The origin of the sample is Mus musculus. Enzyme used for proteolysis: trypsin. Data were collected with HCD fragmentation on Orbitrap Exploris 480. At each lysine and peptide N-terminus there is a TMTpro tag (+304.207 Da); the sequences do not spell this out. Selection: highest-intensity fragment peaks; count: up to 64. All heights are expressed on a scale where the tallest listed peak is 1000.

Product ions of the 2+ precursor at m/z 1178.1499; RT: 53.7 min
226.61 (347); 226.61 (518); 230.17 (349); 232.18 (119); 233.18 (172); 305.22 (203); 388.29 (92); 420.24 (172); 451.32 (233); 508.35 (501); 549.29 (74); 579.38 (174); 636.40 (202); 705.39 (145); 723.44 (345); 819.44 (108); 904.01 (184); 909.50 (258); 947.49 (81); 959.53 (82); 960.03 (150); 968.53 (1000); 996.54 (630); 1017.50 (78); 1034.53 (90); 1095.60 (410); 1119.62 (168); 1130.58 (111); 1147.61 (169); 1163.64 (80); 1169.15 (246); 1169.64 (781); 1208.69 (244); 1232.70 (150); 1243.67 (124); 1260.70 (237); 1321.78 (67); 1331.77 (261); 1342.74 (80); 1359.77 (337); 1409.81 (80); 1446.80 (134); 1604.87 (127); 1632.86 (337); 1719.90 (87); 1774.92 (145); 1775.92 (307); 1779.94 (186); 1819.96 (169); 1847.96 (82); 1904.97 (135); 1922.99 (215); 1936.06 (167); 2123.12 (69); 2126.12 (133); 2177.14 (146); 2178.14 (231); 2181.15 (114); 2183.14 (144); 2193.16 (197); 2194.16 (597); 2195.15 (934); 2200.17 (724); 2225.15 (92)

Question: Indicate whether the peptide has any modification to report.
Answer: None.

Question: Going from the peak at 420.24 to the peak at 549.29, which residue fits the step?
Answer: The peaks are 129.05 apart, matching glutamate (E) with residue mass 129.04.

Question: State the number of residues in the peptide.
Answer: Length: 17 residues.

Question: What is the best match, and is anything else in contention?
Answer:
  DERNQSIIVSGESGAGK	99%

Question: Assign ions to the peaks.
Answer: 305.22: whole tag; 420.24: b1+; 451.32: y1+; 508.35: y2+; 549.29: b2+; 579.38: y3+; 636.40: y4+; 705.39: b3+; 723.44: y5+; 819.44: b4+; 904.01: y15++; 909.50: y7+; 947.49: b5+; 959.53: y16-H2O++; 960.03: y16-NH3++; 968.53: y16++; 996.54: y8+; 1017.50: b6-NH3+; 1034.53: b6+; 1095.60: y9+; 1119.62: a7+; 1130.58: b7-NH3+; 1147.61: b7+; 1169.15: precursor-H2O++; 1169.64: precursor-NH3++; 1208.69: y10+; 1232.70: a8+; 1243.67: b8-NH3+; 1260.70: b8+; 1321.78: y11+; 1331.77: a9+; 1342.74: b9-NH3+; 1359.77: b9+; 1446.80: b10+; 1604.87: a12+; 1632.86: b12+; 1719.90: b13+; 1819.96: a15+; 1847.96: b15+; 1904.97: b16+; 1936.06: y16+

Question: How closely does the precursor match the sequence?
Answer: Computed m/z 1178.1416, giving +7.0 ppm error.

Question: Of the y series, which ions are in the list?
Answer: y1, y2, y3, y4, y5, y7, y8, y9, y10, y11, y15 and y16.

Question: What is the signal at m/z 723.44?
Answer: The peak at m/z 723.44 is the ion y5+, which here means the last 5 residues (SGAGK), charge 1+.